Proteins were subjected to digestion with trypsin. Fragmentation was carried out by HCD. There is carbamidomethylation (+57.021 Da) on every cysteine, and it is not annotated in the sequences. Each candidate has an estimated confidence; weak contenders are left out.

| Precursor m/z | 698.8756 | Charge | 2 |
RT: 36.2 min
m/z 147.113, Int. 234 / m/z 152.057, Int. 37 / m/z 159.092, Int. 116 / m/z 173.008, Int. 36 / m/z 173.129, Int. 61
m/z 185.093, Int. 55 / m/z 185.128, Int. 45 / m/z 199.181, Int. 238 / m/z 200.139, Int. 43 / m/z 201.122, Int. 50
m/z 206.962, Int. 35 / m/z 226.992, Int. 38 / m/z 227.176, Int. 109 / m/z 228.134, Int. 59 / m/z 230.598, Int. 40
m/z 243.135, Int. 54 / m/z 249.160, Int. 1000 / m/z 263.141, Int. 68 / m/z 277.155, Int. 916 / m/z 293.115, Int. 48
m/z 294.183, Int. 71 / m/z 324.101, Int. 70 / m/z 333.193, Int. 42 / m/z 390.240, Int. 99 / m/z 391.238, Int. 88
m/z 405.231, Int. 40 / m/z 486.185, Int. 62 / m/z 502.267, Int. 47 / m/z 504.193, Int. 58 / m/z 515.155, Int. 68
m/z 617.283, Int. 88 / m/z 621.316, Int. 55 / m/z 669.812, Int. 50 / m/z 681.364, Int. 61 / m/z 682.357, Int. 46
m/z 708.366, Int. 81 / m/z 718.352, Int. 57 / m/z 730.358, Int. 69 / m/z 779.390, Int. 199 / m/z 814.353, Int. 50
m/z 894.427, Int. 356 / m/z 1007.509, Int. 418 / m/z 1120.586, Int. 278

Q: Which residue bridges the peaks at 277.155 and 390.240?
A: Gap: 113.085 | Match: leucine or isoleucine (L/I) | Residue mass: 113.084

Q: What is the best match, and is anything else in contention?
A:
1. YLILDASTELMK	99%

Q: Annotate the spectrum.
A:
y1 +K: 147.113
y3 +LM: 391.238
y6 +STE: 708.366
y7 +A: 779.390
y8 +D: 894.427
y9 +L: 1007.509
y10 +I: 1120.586
b2 +YL: 277.155
b3 +I: 390.240
y4-18: 502.267
a2: 249.160
internal LI-28: 199.181
internal LI: 227.176
internal EL: 243.135

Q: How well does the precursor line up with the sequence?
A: The calculated m/z comes out at 698.8733, for an error of +3.4 ppm.